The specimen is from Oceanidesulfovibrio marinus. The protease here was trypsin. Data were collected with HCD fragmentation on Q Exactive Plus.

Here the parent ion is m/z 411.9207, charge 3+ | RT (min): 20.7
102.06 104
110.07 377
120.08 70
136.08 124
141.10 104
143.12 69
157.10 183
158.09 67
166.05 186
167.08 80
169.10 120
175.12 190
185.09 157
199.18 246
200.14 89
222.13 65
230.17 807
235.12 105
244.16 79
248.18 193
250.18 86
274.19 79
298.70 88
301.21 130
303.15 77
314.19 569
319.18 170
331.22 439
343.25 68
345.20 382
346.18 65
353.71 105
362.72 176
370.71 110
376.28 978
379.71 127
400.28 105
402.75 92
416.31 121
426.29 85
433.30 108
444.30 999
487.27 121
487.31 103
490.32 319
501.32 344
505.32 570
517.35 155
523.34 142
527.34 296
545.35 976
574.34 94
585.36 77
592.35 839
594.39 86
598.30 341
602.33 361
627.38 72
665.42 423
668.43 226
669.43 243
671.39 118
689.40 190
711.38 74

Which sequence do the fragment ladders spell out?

The precursor m/z of 411.9207 at charge 3+ translates to a neutral mass of 1232.740 Da.

Start at 19.018 (water plus a proton) and follow the y series from the C-terminus:
y1 376.28: +357.26 = K(+229.16)
y2 505.32: +129.04 = E
y3 592.35: +87.03 = S
y4 689.40: +97.05 = P
Step from the last y ion to MH+: 544.35 = an unread stretch

Reading from the N-terminal end, the b series starts at a proton (1.007):
b1 331.22: +330.21 = T with the terminal +229.16
b2 444.30: +113.08 = L/I
b3 545.35: +101.05 = T

Peptide match [+229.1629]-TLTPSEK[+229.1629]; calc. mass 1232.738 Da. The ladders do not distinguish L from I.

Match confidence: 99%
Annotation: 444.30 b2, 376.28 y1, 545.35 b3, 592.35 y3, 230.17 intact tag, 505.32 y2, 331.22 b1, 345.20 y4++, 527.34 b3-H2O, 689.40 y4, 157.10 int(PS-CO), 185.09 int(PS), 517.35 a3, 416.31 a2, 671.39 y4-H2O, 102.06 Imm-E, 487.31 y2-H2O, 574.34 y3-H2O, 426.29 b2-H2O, 167.08 int(PS-H2O), 244.16 y2-H2O++